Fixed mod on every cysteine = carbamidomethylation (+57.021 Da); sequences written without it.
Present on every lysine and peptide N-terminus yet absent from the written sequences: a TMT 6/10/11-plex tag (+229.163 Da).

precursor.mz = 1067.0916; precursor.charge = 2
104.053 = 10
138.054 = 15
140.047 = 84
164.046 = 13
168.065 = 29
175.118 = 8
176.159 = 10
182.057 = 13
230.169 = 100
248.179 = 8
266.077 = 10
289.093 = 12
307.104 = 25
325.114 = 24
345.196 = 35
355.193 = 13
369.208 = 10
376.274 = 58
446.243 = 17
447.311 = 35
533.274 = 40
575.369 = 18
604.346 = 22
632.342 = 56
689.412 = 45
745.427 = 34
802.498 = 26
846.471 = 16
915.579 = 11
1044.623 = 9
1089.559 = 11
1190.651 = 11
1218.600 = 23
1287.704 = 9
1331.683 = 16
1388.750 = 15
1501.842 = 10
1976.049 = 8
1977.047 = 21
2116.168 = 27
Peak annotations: 376.274 y1+; 447.311 y2+; 575.369 y3+; 689.412 y4+; 802.498 y5+; 915.579 y6+; 1044.623 y7+; 1287.704 y9+; 1388.750 y10+; 1501.842 y11+; 345.196 b1+; 446.243 b2+; 533.274 b3+; 632.342 b4+; 745.427 b5+; 846.471 b6+; 1089.559 b8+; 1218.600 b9+; 1331.683 b10+; 604.346 a4+; 230.169 intact tag
Best hit: DTSVLTNEEIINQAK
Chance of being right: 0.99
Mods: only the fixed ones
Molecular formula: C86[13C]8H159N21[15N]2O32
Mass error: -2.1 ppm
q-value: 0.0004
Source protein: G-protein coupled receptors family 1 profile domain-containing protein (NEMVEDRAFT_v1g241447, A7RXX4)
Residues: 121-135
Organism: Nematostella vectensis

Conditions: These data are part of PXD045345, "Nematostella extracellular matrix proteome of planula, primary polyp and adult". Sample: Nematostella vectensis. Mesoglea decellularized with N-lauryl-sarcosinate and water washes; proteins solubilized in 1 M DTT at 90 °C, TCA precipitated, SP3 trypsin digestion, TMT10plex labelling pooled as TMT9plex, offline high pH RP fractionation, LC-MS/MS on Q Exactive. Sample conditions: material: decellularized mesoglea (extracellular matrix). The proteins were cleaved with trypsin. Data were collected on Q Exactive.